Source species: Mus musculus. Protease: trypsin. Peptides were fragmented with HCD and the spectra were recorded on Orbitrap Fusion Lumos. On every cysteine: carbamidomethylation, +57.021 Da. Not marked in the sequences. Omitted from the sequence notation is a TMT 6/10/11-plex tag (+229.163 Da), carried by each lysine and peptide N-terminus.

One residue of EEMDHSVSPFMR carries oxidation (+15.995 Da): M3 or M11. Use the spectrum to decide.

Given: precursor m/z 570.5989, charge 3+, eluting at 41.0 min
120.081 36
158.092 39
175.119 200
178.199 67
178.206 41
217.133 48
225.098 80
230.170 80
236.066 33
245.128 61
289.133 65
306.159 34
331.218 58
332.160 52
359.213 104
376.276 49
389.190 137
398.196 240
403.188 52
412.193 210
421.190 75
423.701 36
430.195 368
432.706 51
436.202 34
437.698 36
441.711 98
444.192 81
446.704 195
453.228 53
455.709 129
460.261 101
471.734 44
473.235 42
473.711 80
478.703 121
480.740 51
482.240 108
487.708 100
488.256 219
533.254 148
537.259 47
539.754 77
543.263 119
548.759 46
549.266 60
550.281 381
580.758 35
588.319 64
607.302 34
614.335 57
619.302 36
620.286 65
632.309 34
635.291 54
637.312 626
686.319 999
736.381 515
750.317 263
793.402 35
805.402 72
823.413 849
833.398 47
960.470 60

With the modification at M3, the peptide reads EEM[Oxidation]DHSVSPFMR. A fit to y5 at 637.312, y6 at 736.381 and y7 at 823.413 is obtained with M3 and not with M11.

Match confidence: very high
Ions assigned: 120.081 is imm F | 158.092 is y1-NH3 | 175.119 is y1 | 217.133 is int(PF-CO) | 225.098 is int(HS) | 230.170 is cleaved tag | 245.128 is int(PF) | 289.133 is y2-NH3 | 306.159 is y2 | 331.218 is a1 | 332.160 is int(SPF) | 359.213 is b1 | 436.202 is y3-NH3 | 444.192 is b5 2+ | 453.228 is y3 | 460.261 is a2 | 471.734 is y8-H2O 2+ | 478.703 is b6-H2O 2+ | 480.740 is y8 2+ | 487.708 is b6 2+ | 488.256 is b2 | 533.254 is y4-NH3 | 549.266 is precursor-CH4SO 3+ | 550.281 is y4 | 580.758 is b8 2+ | 619.302 is y5-H2O | 620.286 is y5-NH3 | 635.291 is b3 | 637.312 is y5 | 686.319 is b4-CH4SO | 736.381 is y6 | 750.317 is b4 | 805.402 is y7-H2O | 823.413 is y7 | 960.470 is y8